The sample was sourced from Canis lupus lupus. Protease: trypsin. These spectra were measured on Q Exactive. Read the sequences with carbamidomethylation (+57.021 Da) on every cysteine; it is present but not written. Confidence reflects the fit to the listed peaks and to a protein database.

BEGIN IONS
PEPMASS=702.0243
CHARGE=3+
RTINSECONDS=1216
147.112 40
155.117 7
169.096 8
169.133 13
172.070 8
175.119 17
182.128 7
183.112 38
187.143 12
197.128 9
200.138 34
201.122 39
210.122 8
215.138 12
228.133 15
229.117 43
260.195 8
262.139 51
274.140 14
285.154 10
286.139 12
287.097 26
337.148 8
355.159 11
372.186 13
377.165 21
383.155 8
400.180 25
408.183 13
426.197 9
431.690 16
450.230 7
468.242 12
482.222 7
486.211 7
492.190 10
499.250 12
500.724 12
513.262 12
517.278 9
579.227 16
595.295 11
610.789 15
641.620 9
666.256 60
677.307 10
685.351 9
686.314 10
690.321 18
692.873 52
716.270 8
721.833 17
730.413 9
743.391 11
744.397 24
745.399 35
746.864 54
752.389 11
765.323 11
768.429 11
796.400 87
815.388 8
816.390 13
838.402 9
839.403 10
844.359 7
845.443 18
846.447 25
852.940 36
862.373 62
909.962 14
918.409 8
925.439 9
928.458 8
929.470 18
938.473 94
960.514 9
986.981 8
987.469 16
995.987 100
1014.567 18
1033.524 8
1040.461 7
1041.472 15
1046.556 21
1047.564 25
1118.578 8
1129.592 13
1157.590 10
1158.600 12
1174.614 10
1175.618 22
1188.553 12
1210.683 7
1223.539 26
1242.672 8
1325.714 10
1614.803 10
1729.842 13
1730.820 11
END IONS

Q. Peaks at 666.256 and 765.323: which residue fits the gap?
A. The spacing comes out at 99.067. That corresponds to valine (V), residue mass 99.068.

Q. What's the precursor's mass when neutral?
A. Computed: 2103.051 Da. Method: (m/z − 1.00728) × 3.

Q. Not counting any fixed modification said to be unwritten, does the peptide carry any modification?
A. No, there is none to report.

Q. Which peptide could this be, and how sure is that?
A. IDGNLVIRPYTPVSSDDDK, very strong, 99%

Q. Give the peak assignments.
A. y1 at 147.112, PV-28 internal at 169.133, GN internal at 172.070, PV internal at 197.128, NL-28 internal at 200.138, a2 at 201.122, NL internal at 228.133, b2 at 229.117, y2 at 262.139, VSS internal at 274.140, GNL internal at 285.154, b3 at 286.139, DGN internal at 287.097, a4 at 372.186, y3 at 377.165, b4-17 at 383.155, b4 at 400.180, y8(2+) at 431.690, y4 at 492.190, b5 at 513.262, y5 at 579.227, y6 at 666.256, y12(2+) at 690.321, y13(2+) at 746.864, y7 at 765.323, y14(2+) at 796.400, y8-18 at 844.359, y15(2+) at 852.940, y8 at 862.373, y16(2+) at 909.962, y17-18(2+) at 929.470, y17(2+) at 938.473, y18-18(2+) at 986.981, y18-17(2+) at 987.469, y18(2+) at 995.987, y11 at 1223.539, b11 at 1242.672

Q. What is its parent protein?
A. NADH-cytochrome b5 reductase 3 (CYB5R3, Q0X0E5), residues 85 to 103.